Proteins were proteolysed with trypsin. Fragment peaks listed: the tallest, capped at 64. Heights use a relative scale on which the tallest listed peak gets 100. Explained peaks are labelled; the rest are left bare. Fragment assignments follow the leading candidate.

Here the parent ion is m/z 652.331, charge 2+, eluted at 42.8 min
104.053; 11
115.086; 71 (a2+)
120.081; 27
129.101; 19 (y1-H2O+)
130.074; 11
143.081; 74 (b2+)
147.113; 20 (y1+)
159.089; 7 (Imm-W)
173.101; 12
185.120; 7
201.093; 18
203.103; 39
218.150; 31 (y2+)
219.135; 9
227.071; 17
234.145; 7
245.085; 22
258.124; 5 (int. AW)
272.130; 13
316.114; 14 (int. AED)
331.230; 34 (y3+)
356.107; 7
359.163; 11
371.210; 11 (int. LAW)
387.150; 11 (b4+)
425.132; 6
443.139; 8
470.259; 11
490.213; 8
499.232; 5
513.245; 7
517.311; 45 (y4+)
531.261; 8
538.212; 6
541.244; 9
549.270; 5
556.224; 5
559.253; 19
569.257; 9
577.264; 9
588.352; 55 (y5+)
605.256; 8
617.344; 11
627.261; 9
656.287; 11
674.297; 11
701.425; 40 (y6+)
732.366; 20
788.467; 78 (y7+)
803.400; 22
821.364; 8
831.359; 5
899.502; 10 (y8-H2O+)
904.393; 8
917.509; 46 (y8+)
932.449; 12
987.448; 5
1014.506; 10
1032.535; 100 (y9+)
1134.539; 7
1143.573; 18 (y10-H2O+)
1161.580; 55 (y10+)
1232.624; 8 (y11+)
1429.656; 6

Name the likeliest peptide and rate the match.
* AAEDESLAWLAK (99%)

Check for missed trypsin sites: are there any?
No site was missed.

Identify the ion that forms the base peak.
m/z 1032.535: y9+, the last 9 residues (DESLAWLAK), charge 1+.